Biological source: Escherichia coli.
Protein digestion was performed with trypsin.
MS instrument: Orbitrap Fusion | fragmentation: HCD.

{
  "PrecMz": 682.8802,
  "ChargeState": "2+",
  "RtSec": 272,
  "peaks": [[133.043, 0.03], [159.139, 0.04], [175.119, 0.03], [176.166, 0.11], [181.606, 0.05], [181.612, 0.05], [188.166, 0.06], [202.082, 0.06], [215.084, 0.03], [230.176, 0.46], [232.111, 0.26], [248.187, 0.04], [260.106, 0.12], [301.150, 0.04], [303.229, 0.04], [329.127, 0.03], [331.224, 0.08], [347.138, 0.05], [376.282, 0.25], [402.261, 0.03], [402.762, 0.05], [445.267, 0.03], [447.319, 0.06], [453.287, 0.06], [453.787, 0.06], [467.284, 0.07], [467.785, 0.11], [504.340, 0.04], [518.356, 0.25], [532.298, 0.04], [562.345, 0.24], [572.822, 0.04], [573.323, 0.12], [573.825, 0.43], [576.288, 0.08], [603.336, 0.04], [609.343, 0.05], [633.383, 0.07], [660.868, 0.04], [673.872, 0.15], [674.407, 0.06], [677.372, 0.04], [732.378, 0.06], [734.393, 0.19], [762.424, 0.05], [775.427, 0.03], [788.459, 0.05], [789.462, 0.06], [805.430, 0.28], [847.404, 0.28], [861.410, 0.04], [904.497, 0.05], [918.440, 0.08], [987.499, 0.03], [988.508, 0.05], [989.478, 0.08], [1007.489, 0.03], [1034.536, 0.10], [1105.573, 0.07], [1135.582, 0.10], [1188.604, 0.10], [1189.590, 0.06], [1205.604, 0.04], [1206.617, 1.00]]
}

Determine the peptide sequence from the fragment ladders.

Since the precursor at m/z 682.8802 has charge 2+, its neutral mass is 1363.746 Da.

y ladder from the C-terminus, baseline water + proton = 19.018:
y1 376.282: +357.264 = K(+229.16)
y2 447.319: +71.037 = A
y3 518.356: +71.037 = A
y4 633.383: +115.027 = D
y5 762.424: +129.041 = E
y 1034.536: +272.112 = a gap that this step does not resolve
From: last y ion; to: whole peptide (MH+); difference: 330.22 = T with the terminal +229.16

Stepping through the b ions from the N-terminus, beginning from a proton (1.007):
b1 331.224: +330.217 = T with the terminal +229.16
b 445.267: +114.043 = possibly N, or G + G
b 532.298: +87.031 = S
b 603.336: +71.038 = A
b 732.378: +129.042 = E
b 847.404: +115.026 = D
b 918.440: +71.036 = A
b 989.478: +71.038 = A
How far from the last b ion to MH+ minus water? 357.26 = K(+229.16)

These steps get as far as [TMT6plex]-T<114.043>SAEDAAK[TMT6plex], leaving the gaps open.

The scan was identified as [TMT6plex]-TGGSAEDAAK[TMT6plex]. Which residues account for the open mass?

GG accounts for the 114.043 gap (calc. 114.043).
Calculated mass 1363.735 Da; observed 1363.746 Da.

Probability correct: 0.99
Peaks accounted for:
303.229  a1
331.224  b1
376.282  y1
445.267  b3
447.319  y2
518.356  y3
532.298  b4
603.336  b5
633.383  y4
673.872  prec-H2O++
732.378  b6
762.424  y5
847.404  b7
918.440  b8
989.478  b9
1034.536  y9